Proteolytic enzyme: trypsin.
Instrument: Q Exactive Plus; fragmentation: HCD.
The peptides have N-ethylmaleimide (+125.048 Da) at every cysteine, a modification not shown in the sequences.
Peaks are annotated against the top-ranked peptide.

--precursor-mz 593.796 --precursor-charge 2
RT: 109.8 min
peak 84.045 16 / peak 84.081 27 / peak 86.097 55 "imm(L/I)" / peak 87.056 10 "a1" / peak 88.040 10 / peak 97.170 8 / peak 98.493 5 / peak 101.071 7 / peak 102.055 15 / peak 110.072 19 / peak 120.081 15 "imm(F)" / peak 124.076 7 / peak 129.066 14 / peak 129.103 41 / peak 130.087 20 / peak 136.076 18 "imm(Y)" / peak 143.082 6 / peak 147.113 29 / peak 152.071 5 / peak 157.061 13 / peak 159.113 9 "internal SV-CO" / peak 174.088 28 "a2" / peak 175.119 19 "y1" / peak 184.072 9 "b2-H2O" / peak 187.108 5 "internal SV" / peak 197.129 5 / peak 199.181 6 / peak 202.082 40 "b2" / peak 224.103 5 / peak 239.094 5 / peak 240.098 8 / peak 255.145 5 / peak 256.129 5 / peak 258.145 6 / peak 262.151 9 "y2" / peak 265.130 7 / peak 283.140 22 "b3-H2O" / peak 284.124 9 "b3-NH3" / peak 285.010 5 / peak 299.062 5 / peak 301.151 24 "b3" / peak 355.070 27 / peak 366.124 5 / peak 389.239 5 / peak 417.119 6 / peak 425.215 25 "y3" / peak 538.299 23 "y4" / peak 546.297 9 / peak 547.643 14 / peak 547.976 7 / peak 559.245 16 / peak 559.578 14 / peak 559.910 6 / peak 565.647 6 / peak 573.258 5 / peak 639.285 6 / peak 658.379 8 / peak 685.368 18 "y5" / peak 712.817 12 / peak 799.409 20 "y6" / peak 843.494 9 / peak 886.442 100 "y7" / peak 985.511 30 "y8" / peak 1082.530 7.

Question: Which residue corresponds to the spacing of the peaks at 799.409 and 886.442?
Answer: Gap of 87.033 observed, consistent with residue mass 87.032 for serine (S).

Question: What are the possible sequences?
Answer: NSVSNFIYSR [high]

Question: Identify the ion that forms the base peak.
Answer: The identity of the m/z 886.442 peak is y7: the last 7 residues (SNFIYSR), charge 1+.

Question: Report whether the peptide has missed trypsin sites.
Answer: The peptide contains none.

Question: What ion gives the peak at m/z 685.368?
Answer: m/z 685.368 corresponds to y5, i.e. the last 5 residues (FIYSR), charge 1+.

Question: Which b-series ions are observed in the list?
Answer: b2 and b3.